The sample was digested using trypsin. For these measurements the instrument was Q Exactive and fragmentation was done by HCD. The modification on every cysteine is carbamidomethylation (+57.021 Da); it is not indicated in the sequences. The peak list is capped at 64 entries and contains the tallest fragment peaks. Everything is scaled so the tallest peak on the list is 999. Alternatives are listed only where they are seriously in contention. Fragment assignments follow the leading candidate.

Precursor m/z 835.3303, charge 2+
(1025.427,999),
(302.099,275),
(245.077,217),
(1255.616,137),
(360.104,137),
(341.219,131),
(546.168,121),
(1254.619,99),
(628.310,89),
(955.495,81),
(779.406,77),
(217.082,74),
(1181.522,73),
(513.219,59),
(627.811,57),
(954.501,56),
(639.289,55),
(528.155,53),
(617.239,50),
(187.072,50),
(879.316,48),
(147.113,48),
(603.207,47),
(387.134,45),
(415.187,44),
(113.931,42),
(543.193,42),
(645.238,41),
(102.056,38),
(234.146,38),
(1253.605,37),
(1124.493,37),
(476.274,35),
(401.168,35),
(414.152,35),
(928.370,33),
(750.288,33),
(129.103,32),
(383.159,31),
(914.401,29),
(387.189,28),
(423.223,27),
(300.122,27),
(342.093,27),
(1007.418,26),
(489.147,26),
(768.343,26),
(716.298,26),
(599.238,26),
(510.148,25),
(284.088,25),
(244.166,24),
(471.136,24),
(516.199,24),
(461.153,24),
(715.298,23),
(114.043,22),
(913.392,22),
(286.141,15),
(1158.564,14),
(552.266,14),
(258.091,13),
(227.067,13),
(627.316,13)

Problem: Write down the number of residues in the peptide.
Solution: The peptide is 14 residues long.

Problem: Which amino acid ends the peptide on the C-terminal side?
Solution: Lysine, i.e. K.

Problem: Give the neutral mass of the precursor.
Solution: Result 1668.646 Da; calc: (m/z − 1.00728) × 2.

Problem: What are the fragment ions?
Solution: {"147.113": "y1", "423.223": "y3", "552.266": "y4", "768.343": "y6", "928.370": "y7", "1025.427": "y8", "513.219": "y8^2+", "1124.493": "y9", "1181.522": "y10", "245.077": "b2", "360.104": "b3", "489.147": "b4", "546.168": "b5", "645.238": "b6", "129.103": "y1-H2O", "1007.418": "y8-H2O", "227.067": "b2-H2O", "342.093": "b3-H2O", "471.136": "b4-H2O", "528.155": "b5-H2O", "217.082": "a2", "461.153": "a4", "617.239": "a6", "187.072": "internal-EG", "258.091": "internal-PC", "284.088": "internal-DEG-H2O", "286.141": "internal-EGV", "302.099": "internal-DEG", "387.134": "internal-PCE", "401.168": "internal-DEGV", "603.207": "internal-PCESE", "102.056": "immonium E"}

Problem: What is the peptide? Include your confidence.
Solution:
1) DEDEGVPCESEFEK, very strong, 99%

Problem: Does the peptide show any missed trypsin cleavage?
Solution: It has none.

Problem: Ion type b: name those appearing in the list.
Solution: b2, b3, b4, b5 and b6.

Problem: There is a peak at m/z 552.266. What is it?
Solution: The identity of the m/z 552.266 peak is y4: the last 4 residues (EFEK), charge 1+.